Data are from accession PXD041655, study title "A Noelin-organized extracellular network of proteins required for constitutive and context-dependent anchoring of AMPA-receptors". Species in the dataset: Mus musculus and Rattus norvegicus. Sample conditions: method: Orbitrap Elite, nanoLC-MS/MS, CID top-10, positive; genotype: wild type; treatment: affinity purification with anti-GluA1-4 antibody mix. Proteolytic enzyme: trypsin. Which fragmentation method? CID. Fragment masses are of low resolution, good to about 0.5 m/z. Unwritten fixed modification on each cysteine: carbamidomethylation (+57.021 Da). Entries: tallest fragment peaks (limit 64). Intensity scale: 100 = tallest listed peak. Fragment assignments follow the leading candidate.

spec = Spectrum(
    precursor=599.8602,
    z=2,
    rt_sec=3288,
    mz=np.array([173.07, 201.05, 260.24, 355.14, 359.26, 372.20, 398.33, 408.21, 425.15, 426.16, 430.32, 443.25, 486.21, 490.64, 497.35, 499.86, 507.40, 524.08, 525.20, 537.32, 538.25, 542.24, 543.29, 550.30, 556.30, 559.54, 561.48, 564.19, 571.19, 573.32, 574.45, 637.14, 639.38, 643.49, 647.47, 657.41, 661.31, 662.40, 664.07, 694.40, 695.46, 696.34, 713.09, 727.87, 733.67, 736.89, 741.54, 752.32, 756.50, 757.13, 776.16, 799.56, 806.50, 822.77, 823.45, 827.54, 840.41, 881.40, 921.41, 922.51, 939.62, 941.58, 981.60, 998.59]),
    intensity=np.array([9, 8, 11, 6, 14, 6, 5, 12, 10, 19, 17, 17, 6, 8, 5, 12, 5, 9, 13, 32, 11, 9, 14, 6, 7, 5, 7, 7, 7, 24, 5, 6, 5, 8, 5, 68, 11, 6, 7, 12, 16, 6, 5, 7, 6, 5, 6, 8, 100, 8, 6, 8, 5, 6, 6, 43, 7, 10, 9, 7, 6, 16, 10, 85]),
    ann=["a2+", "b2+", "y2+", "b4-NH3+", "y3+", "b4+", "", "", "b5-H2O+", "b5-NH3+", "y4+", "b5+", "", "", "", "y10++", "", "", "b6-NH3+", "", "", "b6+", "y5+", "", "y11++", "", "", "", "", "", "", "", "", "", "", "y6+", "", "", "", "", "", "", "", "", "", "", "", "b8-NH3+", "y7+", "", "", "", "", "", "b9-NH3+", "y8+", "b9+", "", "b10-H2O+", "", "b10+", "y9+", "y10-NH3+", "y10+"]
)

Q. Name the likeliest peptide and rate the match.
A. SLGNAVNLAVLK
Match confidence: high, 99%
Not ruled out: none in contention

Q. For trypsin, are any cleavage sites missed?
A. Count: 0.

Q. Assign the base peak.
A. You are looking at y7+ at m/z 756.50, which corresponds to the last 7 residues (VNLAVLK), charge 1+.

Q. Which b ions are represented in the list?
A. b2, b4, b5, b6, b9 and b10.